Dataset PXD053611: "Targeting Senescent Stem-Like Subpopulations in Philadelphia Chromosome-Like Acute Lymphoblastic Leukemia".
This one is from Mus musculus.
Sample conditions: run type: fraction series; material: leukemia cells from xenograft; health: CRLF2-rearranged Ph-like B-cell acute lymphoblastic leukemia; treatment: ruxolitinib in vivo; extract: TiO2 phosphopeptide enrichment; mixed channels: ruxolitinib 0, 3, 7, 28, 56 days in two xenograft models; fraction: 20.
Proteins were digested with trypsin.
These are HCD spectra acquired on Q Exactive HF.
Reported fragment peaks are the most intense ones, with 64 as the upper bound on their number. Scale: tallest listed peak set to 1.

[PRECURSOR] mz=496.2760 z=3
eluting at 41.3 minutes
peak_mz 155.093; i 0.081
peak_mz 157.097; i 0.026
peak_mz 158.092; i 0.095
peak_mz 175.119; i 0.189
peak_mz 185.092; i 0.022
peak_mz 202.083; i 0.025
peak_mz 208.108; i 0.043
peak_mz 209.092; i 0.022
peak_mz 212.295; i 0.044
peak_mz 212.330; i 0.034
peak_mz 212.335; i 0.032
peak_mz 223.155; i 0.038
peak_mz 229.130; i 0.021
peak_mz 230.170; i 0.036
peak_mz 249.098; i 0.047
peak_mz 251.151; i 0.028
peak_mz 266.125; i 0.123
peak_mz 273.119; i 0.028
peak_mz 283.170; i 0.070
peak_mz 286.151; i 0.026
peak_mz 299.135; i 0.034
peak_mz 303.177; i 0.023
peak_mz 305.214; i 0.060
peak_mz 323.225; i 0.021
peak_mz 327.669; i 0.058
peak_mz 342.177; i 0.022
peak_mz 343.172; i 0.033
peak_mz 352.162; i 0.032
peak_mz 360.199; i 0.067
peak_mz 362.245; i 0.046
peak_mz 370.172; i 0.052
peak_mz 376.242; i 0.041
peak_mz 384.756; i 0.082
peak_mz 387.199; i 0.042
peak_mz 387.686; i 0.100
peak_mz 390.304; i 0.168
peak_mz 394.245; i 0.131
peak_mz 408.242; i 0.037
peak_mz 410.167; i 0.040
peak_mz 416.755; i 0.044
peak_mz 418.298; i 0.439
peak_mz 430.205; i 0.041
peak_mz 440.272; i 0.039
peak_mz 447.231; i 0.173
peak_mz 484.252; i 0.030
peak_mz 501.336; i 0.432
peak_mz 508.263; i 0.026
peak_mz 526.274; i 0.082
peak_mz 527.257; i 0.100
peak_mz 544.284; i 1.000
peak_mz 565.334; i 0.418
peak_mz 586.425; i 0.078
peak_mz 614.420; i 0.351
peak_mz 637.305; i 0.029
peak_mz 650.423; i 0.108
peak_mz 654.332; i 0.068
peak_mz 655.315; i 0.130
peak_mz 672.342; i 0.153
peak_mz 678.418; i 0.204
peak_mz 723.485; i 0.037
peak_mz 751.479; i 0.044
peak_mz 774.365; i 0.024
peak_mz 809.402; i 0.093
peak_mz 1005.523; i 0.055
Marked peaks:
175.119,y1
303.177,y3
360.199,y4
447.231,y5
544.284,y6
672.342,y7
809.402,y8
418.298,b1
565.334,b2
678.418,b3
408.242,b4++
158.092,y1-NH3
229.130,y2-NH3
286.151,y3-NH3
343.172,y4-NH3
430.205,y5-NH3
526.274,y6-H2O
527.257,y6-NH3
654.332,y7-H2O
655.315,y7-NH3
327.669,y7-H2O++
1005.523,y10-CH4SO
501.336,b2-CH4SO
614.420,b3-CH4SO
751.479,b4-CH4SO
390.304,a1
650.423,a3
157.097,int(PS-CO)
185.092,int(PS)
202.083,int(SGG)
223.155,int(IH-CO)
251.151,int(IH)
266.125,int(HQ)
273.119,int(SGGA)
299.135,int(PSGG)
370.172,int(QPSG)
305.214,cleaved tag
Interpretation: (tmtpro)-IM(ox)IHQPSGGAR
Confidence: 99%
Other possibilities: none close
Calculated mass: 1485.8047 Da | Protein's organism: Mus musculus | Observed mass: 1485.806 Da | Order not shown by the fragments: G9-A10